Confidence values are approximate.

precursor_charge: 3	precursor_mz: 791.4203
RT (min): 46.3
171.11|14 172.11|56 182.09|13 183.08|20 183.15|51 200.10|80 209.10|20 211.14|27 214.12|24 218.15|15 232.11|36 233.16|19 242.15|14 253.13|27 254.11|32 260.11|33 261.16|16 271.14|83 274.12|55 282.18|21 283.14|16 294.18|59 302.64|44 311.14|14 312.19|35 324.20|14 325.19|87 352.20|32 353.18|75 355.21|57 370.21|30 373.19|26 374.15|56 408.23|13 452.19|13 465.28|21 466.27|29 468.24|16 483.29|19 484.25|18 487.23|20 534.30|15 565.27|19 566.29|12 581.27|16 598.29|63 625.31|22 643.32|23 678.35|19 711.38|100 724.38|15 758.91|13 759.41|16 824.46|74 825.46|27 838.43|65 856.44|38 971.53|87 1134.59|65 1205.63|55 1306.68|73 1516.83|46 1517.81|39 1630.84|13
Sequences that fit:
1. QAAVLC[+57.0215]VNPLTAYFILNEHAK	0.99
Modifications: carbamidomethylation on C6; Chemical formula: C108H170N28O30S; Theoretical neutral mass: 2371.2358 Da; Matched intensity: 89%; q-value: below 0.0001; Source protein: Enoyl-[acyl-carrier-protein] reductase, mitochondrial (EmuJ_000727100, A0A068Y8Y4); Protein's organism: Echinococcus multilocularis; Observed mass: 2371.239 Da
Labelled peaks:
171.11  int AV
172.11  a2+
182.09  b2-H2O+
183.08  b2-NH3+
183.15  int PL-CO
200.10  b2+
209.10  int HA
211.14  int PL
214.12  int VN
218.15  y2+
232.11  int C[+57.0215]V-CO
233.16  int FI-CO
242.15  int AAV
253.13  b3-H2O+
254.11  b3-NH3+
260.11  int C[+57.0215]V
261.16  int FI
271.14  b3+
274.12  int LC[+57.0215]
283.14  int YF-CO
294.18  int PLT-H2O
311.14  int YF
312.19  int PLT
325.19  int NPL
352.20  b4-H2O+
353.18  b4-NH3+
355.21  y3+
370.21  b4+
373.19  int VLC[+57.0215]
374.15  int C[+57.0215]VN
452.19  int NEHA
465.28  b5-H2O+
466.27  b5-NH3+
483.29  b5+
484.25  y4+
487.23  int LC[+57.0215]VN
581.27  y5-NH3+
598.29  y5+
625.31  b6-H2O+
643.32  b6+
711.38  y6+
724.38  b7-H2O+
758.91  y13++
759.41  y13++ isotope
824.46  y7+
838.43  b8-H2O+
856.44  b8+
971.53  y8+
1134.59  y9+
1205.63  y10+
1306.68  y11+
1516.83  y13+
1630.84  y14+

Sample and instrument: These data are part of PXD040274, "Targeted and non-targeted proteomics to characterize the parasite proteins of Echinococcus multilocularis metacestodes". Organism(s): Echinococcus multilocularis. The sample: material: metacestode vesicle tissue; method: nanoLC C18, Q Exactive, data-dependent label-free. The digestion used trypsin. The spectra were recorded with HCD fragmentation.